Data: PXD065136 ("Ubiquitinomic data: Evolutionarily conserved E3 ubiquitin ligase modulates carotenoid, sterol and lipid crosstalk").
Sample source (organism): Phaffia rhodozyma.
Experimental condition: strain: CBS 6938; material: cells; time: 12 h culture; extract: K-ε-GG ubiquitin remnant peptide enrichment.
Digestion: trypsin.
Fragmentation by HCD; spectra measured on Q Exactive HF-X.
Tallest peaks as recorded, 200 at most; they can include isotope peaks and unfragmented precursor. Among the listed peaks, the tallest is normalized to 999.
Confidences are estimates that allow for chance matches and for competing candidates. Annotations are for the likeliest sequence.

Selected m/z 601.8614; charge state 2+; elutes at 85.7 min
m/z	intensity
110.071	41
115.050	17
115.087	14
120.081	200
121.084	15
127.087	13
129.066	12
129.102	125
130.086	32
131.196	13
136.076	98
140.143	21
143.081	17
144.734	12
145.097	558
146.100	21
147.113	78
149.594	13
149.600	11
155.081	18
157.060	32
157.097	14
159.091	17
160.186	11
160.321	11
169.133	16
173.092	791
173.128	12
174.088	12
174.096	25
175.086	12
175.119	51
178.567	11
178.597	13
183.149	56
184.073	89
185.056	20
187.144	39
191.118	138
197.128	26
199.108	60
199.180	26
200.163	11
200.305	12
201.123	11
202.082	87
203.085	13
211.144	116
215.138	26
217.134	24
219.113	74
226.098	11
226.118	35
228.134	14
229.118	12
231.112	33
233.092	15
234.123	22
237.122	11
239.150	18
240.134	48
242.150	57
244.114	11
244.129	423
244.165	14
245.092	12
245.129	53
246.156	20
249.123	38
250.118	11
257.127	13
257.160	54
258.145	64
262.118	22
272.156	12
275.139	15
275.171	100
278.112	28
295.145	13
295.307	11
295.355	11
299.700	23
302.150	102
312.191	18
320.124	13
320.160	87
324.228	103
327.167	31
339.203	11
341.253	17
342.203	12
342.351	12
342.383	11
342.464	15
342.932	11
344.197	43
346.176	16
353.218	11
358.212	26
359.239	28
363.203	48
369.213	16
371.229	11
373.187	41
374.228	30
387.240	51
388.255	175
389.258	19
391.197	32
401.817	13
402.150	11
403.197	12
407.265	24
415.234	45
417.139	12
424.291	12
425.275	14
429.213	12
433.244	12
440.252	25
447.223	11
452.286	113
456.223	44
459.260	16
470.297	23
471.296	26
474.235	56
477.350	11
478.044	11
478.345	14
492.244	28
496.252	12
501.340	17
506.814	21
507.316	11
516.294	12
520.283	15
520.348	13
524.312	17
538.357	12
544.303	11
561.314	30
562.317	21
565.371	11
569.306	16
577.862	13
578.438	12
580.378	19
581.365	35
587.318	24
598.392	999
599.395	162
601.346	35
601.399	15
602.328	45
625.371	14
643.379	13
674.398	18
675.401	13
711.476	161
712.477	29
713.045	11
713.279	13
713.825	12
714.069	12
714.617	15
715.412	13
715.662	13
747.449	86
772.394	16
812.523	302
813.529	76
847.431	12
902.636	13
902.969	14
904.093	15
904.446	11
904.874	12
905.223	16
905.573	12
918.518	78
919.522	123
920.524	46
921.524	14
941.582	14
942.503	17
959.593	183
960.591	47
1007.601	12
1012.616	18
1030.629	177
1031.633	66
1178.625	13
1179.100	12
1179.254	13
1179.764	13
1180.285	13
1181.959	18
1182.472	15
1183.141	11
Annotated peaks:
internal-AA-CO 115.087
imm(F) 120.081
imm(F) isotope 121.084
y1-H2O 129.102
y1-NH3 130.086
internal-AA 143.081
a2 145.097
a2 isotope 146.100
y1 147.113
b2-H2O 155.081
b2 173.092
b2 isotope 174.096
internal-IP-CO 183.149
internal-TI-CO 187.144
internal-AF-CO 191.118
internal-TI-H2O 197.128
internal-IP 211.144
internal-TI 215.138
internal-AF 219.113
b3-H2O 226.118
internal-FT-H2O 231.112
internal-LQ 242.150
b3 244.129
internal-FT 249.123
y2-H2O 257.160
y2-NH3 258.145
y2 275.171
y5++ 299.700
internal-AFT-H2O 302.150
internal-TIP 312.191
internal-AFT 320.160
internal-IPI 324.228
a4 363.203
y3-NH3 371.229
b4-H2O 373.187
y3 388.255
y3 isotope 389.258
b4 391.197
internal-TIPI 425.275
internal-AFTI 433.244
internal-PILQ 452.286
internal-FTIP 459.260
y8-H2O++ 471.296
b5-H2O 474.235
b5 492.244
y4 501.340
y9-H2O++ 506.814
y9-H2O++ isotope 507.316
y5-NH3 581.365
b6-H2O 587.318
y5 598.392
y5 isotope 599.395
y6 711.476
y6 isotope 712.477
y7 812.523
y7 isotope 813.529
y8-H2O 941.582
y8 959.593
y8 isotope 960.591
y9-H2O 1012.616
y9 1030.629
y9 isotope 1031.633
Peptide: TAAFTIPILQK
ID confidence: 99%
Chemical formula: C57H95N13O15
Error: +1.0 ppm
Matched intensity: 69%
Bond coverage: 9 of 10
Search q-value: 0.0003
Protein: ATP-dependent rRNA helicase RRP3 (A0A0F7SPR0)
Precursor neutral mass: 1201.708 Da
Order not fixed by the main ion series: T1-A2